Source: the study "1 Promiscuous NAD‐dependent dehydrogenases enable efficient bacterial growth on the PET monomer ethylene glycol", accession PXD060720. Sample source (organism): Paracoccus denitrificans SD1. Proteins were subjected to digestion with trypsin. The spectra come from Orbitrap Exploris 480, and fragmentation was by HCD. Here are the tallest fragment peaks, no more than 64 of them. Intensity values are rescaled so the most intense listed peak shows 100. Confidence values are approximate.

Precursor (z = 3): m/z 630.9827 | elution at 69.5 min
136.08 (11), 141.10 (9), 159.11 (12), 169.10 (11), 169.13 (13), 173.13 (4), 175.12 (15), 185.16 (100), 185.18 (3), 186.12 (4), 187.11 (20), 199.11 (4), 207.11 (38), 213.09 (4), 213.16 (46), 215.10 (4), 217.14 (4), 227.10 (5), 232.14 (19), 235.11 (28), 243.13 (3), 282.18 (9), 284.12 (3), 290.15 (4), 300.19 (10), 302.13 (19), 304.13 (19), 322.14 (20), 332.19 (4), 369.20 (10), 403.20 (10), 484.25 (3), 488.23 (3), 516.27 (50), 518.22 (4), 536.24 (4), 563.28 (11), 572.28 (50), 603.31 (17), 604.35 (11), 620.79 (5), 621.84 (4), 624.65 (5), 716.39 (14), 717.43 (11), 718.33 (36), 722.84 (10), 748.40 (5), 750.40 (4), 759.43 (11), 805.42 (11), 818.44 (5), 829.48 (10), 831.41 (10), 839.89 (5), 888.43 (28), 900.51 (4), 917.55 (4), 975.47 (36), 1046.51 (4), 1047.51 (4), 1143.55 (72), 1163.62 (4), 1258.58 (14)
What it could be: {"IVSFSVDPASGLSDFHGR": "99%"}
Modifications: none | Formula: C84H127N23O27 | Calculated mass: 1889.9272 Da | Error: -0.5 ppm | Matched intensity: 78% | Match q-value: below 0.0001 | From protein: Succinate--CoA ligase [ADP-forming] subunit beta (sucC, A1AZH7) | Species: Paracoccus denitrificans | Order not shown by the fragments: I1-V2, S5-V6, S13-D14
Peak assignments: y1 +R = 175.12, y2 +G = 232.14, y3 +H = 369.20, y4 +F = 516.27, y6 +SD = 718.33, y7 +L = 831.41, y8 +G = 888.43, y9 +S = 975.47, y9²⁺ = 488.23, y10 +A = 1046.51, y11 +P = 1143.55, y11²⁺ = 572.28, y12 +D = 1258.58, y14²⁺ +SV = 722.84, b2 +IV = 213.16, b3 +S = 300.19, y11-H2O²⁺ = 563.28, y12-H2O²⁺ = 620.79, b3-H2O = 282.18, a2 = 185.16, internal PA-CO = 141.10, internal VS-CO = 159.11, internal PA = 169.10, internal VS = 187.11, internal SF-CO = 207.11, internal DP = 213.09, internal VD = 215.10, internal SF = 235.11, internal DPA = 284.12, internal SVD = 302.13, internal SFS-H2O = 304.13, internal SFS = 322.14, y10 13C = 1047.51